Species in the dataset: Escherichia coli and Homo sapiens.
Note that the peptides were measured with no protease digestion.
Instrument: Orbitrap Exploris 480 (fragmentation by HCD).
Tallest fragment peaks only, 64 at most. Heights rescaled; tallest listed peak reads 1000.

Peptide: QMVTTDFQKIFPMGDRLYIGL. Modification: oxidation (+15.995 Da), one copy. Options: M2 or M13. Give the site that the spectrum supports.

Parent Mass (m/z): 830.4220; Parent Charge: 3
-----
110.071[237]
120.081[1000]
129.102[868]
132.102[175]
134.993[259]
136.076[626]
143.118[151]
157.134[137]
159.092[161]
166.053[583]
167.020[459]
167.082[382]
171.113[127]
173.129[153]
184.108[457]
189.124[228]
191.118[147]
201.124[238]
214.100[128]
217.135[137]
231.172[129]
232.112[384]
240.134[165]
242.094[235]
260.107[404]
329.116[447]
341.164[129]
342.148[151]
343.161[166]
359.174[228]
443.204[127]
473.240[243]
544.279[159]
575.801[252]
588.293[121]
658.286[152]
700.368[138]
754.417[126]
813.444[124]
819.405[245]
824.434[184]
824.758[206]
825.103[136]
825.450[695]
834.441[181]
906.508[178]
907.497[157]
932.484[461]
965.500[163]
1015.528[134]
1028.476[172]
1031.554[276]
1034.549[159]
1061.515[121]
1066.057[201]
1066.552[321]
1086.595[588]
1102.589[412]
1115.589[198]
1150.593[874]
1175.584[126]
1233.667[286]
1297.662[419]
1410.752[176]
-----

Localized to M13: QMVTTDFQKIFPM[Oxidation]GDRLYIGL. M13 accounts for b2 at 260.107, y10 at 1150.593 and y11 at 1297.662, which M2 cannot do.

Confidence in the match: 99%
Fragment assignments: 120.081 imm F, 132.102 y1, 136.076 imm Y, 171.113 y2-H2O, 173.129 int VT-CO, 189.124 y2, 201.124 int VT, 232.112 a2, 242.094 b2-H2O, 260.107 b2, 341.164 b3-H2O, 342.148 b3-NH3, 359.174 b3, 443.204 b4-NH3, 575.801 y10^2+, 588.293 b10-NH3^2+, 658.286 b6-H2O, 824.434 precursor-H2O^3+, 824.758 precursor-NH3^3+, 825.450 y14-NH3^2+, 906.508 y8, 907.497 y15^2+, 1015.528 y17^2+, 1061.515 b9-H2O, 1066.057 y18^2+, 1066.552 y18^2+ 13C, 1086.595 y10-CH4SO, 1115.589 y19^2+, 1150.593 y10, 1175.584 b10-NH3, 1233.667 y11-CH4SO, 1297.662 y11, 1410.752 y12